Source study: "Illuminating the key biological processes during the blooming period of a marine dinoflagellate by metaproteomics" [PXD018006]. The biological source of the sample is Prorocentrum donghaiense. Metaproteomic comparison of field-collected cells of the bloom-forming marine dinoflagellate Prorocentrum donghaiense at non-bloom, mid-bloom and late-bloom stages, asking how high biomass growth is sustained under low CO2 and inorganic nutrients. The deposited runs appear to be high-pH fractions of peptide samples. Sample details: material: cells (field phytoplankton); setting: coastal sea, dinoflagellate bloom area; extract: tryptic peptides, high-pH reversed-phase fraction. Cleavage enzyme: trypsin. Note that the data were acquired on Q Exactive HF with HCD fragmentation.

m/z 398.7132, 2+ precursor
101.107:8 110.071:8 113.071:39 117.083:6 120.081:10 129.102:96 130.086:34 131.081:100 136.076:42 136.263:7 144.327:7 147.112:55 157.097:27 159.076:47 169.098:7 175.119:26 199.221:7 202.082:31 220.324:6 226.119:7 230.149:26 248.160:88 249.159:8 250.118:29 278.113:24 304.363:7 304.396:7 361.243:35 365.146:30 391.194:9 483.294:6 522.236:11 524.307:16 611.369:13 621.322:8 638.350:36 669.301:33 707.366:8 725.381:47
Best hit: ASNYLTK
Match probability: 99%
Chemical formula: C35H57N9O12
Mass error: -1.0 ppm
Share of listed intensity explained: 76%
Backbone bonds with an ion: 6 of 6
Residues the ladder does not order: none
Annotated peaks: immonium K 101.107, y1-H2O 129.102, y1-NH3 130.086, a2 131.081, immonium Y 136.076, y1 147.112, b2 159.076, int(SN) 202.082, y2-H2O 230.149, y2 248.160, int(NY-CO) 250.118, int(NY) 278.113, y3 361.243, int(SNY) 365.146, int(NYL) 391.194, y4 524.307, y5-NH3 621.322, y5 638.350, y6-H2O 707.366, y6 725.381